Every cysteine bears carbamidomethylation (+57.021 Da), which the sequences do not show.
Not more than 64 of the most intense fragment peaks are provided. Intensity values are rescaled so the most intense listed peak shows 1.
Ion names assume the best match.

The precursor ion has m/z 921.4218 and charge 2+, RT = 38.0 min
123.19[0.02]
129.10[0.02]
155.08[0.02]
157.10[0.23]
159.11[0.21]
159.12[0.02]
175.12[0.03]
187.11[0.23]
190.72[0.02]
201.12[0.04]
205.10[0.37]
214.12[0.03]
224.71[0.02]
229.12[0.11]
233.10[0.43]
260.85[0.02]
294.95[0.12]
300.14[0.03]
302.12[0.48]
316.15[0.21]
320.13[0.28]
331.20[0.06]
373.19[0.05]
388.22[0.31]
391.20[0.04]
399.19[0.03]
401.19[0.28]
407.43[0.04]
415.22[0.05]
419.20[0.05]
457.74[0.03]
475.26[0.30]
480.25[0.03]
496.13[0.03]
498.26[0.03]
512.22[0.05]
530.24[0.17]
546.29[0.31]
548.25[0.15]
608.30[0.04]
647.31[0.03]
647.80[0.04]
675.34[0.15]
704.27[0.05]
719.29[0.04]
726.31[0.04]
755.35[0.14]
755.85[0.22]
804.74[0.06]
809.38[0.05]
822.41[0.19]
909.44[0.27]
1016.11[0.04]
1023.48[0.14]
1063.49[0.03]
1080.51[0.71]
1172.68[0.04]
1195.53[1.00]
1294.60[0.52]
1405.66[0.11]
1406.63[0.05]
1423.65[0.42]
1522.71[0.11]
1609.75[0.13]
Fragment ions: y3 +PSK at 331.20 | y4 +G at 388.22 | y5 +S at 475.26 | y6 +A at 546.29 | y7 +E at 675.34 | y8 +F at 822.41 | y9 +S at 909.44 | y10 +N at 1023.48 | y11 +G at 1080.51 | y12 +D at 1195.53 | y13 +V at 1294.60 | y13^2 at 647.80 | y14 +E at 1423.65 | y15 +V at 1522.71 | y16 +S at 1609.75 | b2 +TM at 233.10 | b3 +S at 320.13 | b4 +V at 419.20 | b5 +E at 548.25 | b6 +V at 647.31 | y1-18 at 129.10 | y11-17 at 1063.49 | y14-17 at 1406.63 | b3-18 at 302.12 | b4-18 at 401.19 | b5-18 at 530.24 | a2 at 205.10 | a4 at 391.20 | int GP at 155.08 | int SV-28 at 159.11 | int SV at 187.11 | int VE-28 at 201.12 | int VE at 229.12 | int SVE at 316.15 | int SVEV at 415.22
Suggested sequence: TMSVEVDGNSFEASGPSK
Probability: 99%
Competing matches: nothing close
Modified residues: none | Chemical formula: C76H120N20O31S | Calculated mass: 1840.8149 Da | Intensity explained: 83% | Cleavages seen: 14 of 17 | Source protein: Interleukin enhancer-binding factor 3 (ILF3, Q12906) | Location: 433-450 | Precursor neutral mass: 1840.829 Da | Order not shown by the fragments: T1-M2, P16-K18

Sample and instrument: Sample: Homo sapiens. Spectra were acquired by HCD fragmentation.